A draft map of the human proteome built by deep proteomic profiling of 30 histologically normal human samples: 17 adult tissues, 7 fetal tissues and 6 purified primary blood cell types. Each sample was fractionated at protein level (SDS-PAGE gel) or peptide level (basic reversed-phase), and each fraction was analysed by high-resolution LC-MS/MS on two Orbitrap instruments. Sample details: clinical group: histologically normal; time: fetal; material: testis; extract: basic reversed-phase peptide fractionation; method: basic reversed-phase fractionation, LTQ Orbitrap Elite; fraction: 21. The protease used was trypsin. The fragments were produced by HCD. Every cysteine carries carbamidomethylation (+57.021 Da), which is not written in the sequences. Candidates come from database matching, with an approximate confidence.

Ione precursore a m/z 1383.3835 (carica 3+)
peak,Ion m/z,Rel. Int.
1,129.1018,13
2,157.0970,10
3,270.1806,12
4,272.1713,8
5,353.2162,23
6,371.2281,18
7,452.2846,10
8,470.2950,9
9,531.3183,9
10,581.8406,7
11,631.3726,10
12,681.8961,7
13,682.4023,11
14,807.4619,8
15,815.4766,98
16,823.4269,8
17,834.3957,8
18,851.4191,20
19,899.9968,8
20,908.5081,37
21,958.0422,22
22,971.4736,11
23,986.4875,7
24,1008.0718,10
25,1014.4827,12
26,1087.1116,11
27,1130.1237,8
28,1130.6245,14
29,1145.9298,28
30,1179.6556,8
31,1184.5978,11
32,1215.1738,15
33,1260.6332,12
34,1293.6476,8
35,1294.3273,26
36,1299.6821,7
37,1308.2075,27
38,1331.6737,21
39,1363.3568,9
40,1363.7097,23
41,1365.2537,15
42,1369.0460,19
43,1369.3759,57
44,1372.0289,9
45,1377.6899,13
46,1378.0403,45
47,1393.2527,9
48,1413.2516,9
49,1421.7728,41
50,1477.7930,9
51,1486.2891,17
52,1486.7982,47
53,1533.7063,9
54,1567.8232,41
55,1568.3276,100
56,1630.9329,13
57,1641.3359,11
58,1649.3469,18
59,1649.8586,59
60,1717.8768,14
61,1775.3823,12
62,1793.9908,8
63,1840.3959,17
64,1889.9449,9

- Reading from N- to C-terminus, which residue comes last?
  The residue is arginine (R).

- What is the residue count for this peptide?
  39 residues.

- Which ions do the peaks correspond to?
  272.17 [y2+], 531.32 [y9++], 581.84 [y10++], 631.37 [y11++], 681.90 [y12++], 815.48 [y15++], 908.51 [y17++], 958.04 [y18++], 1130.12 [y22++], 1179.66 [y23++], 1215.17 [y24++], 1308.21 [y26++], 1393.25 [y28++], 1421.77 [y29++], 1486.29 [y30++], 1567.82 [y31++], 1649.35 [y32++], 1717.88 [y33++], 1775.38 [y34++], 1293.65 [y37+++], 157.10 [b1+], 270.18 [b2+], 371.23 [b3+], 470.30 [b4+], 851.42 [b7+], 1014.48 [b8+], 1533.71 [b13+], 900.00 [y17-NH3++], 1299.68 [y26-NH3++], 1413.25 [y29-NH3++], 1477.79 [y30-NH3++], 353.22 [b3-H2O+], 452.28 [b4-H2O+], 129.10 [a1+], 823.43 [a7+], 986.49 [a8+], 1377.69 [p-NH3+++], 682.40 [y12++ isotope], 1130.62 [y22++ isotope], 1486.80 [y30++ isotope], 1568.33 [y31++ isotope], 1649.86 [y32++ isotope]

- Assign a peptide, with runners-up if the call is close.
  1. (+43.01)-ILTVEDHYYEGGIGEAVSSAVVGEPGITVTHLAVNRVPR: firm, 99%